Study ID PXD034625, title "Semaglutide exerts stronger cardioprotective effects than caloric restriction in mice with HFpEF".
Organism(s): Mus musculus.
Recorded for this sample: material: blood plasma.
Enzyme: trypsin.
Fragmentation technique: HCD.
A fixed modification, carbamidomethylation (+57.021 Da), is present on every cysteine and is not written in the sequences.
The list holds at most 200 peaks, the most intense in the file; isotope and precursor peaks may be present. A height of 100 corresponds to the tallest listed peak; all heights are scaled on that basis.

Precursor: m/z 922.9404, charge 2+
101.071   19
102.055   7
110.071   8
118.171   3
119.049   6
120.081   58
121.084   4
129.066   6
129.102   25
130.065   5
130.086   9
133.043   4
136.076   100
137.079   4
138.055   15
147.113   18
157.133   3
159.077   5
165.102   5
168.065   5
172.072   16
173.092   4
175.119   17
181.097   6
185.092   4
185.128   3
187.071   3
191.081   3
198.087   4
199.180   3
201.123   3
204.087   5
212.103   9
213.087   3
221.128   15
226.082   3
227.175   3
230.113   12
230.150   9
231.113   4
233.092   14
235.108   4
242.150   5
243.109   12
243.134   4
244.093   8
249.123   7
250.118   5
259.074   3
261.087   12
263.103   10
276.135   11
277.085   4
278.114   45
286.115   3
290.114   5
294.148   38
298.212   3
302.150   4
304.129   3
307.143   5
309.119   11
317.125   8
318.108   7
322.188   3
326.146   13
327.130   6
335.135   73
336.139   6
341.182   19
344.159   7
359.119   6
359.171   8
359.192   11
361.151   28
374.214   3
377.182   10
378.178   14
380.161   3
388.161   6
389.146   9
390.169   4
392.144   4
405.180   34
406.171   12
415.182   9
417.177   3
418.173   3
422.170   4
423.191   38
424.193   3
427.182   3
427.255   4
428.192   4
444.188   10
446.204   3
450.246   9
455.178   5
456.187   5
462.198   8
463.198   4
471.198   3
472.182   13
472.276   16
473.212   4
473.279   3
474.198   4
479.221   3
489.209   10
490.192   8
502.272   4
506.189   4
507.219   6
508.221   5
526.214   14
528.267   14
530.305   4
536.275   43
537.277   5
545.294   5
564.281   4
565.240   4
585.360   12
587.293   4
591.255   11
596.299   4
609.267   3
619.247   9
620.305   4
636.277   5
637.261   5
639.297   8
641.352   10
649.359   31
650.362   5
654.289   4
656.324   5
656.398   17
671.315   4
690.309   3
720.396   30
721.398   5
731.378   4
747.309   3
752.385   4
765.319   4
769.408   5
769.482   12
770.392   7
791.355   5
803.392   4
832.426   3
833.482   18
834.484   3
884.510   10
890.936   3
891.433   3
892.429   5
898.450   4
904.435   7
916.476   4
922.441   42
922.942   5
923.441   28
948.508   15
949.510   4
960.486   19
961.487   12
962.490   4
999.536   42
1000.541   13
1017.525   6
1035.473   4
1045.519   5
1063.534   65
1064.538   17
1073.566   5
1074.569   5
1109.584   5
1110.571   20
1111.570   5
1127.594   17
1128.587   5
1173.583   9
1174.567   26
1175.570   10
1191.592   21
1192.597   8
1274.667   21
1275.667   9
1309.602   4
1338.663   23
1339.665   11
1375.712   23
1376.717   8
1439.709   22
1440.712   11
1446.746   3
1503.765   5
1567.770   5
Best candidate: YNGATFQN(+0.98)DIALIEM(+15.99)K
Match probability: 99%
Molecular formula: C81H125N19O28S | Monoisotopic mass: 1843.8662 Da | Precursor error: +0.0 ppm | Share of listed intensity explained: 69% | Source protein: Complement factor I (Cfi, Q61129)
Identified fragments: 136.076 = imm. Y, 335.135 = b(3), 1063.534 = y(9), 120.081 = imm. F, 278.114 = b(2), 536.275 = y(4), 999.536 = y(9)-CH4SO, 423.191 = y(3), 294.148 = y(2), 405.180 = y(3)-H2O, 649.359 = y(5), 720.396 = y(6), 1174.567 = y(10)-NH3, 129.102 = y(1)-H2O, 1375.712 = y(12)-CH4SO, 1338.663 = y(11), 1439.709 = y(12), 1274.667 = y(11)-CH4SO, 1191.592 = y(10), 101.071 = imm. Q, 147.113 = y(1), 833.482 = y(7), 656.398 = y(6)-CH4SO, 1064.538 = y(9) isotope, 1127.594 = y(10)-CH4SO, 172.072 = internal NG, 472.276 = y(4)-CH4SO, 221.128 = internal TF-CO, 948.508 = y(8), 378.178 = a(4), 1000.541 = y(9)-CH4SO isotope, 230.113 = internal GAT, 406.171 = b(4), 769.482 = y(7)-CH4SO, 243.109 = internal NGA, 585.360 = y(5)-CH4SO, 261.087 = b(2)-NH3, 359.192 = y(3)-CH4SO, 276.135 = y(2)-H2O, 1339.665 = y(11) isotope, 1440.712 = y(12) isotope, 884.510 = y(8)-CH4SO, 377.182 = internal TFQ, 1175.570 = y(10)-NH3 isotope, 489.209 = b(5)-H2O, 1173.583 = y(10)-H2O, 230.150 = y(2)-CH4SO, 1275.667 = y(11)-CH4SO isotope, 415.182 = internal N(+0.98)DIA, 130.086 = y(1)-NH3, 389.146 = b(4)-NH3, 212.103 = internal GAT-H2O, 1376.717 = y(12)-CH4SO isotope, 490.192 = b(5)-NH3, 1192.597 = y(10) isotope, 317.125 = b(3)-H2O, 359.171 = internal TFQ-H2O, 244.093 = internal QN(+0.98), 249.123 = internal TF, 318.108 = b(3)-NH3, 344.159 = internal NGAT, 102.055 = imm. E, 336.139 = b(3) isotope, 359.119 = internal QN(+0.98)D, 388.161 = b(4)-H2O, 507.219 = b(5), 129.066 = internal GA, 250.118 = a(2), 537.277 = y(4) isotope, 636.277 = b(6)-H2O, 721.398 = y(6) isotope, 1503.765 = y(14)-CH4SO, 1567.770 = y(14), 1045.519 = y(9)-H2O, 637.261 = b(6)-NH3, 650.362 = y(5) isotope, 922.942 = prec++, 307.143 = a(3), 949.510 = y(8) isotope, 243.134 = internal IE, 137.079 = imm. Y isotope, 506.189 = internal FQN(+0.98)D, 121.084 = imm. F isotope, 587.293 = y(10)-H2O++, 231.113 = internal TF-H2O, 654.289 = b(6), 277.085 = internal EM(+15.99), 390.169 = internal IEM(+15.99), 427.255 = internal ALIE, 1309.602 = b(12), 596.299 = y(10)++, 173.092 = internal AT, 765.319 = b(7)-NH3, 890.936 = prec-CH4SO++, 259.074 = internal EM(+15.99)-H2O, 157.133 = internal IA-CO, 1446.746 = y(13)-CH4SO, 185.128 = internal IA, 199.180 = internal LI-CO, 834.484 = y(7) isotope, 298.212 = internal IAL, 473.279 = y(4)-CH4SO isotope, 891.433 = prec-CH4SO++ isotope, 424.193 = y(3) isotope, 479.221 = a(5), 227.175 = internal LI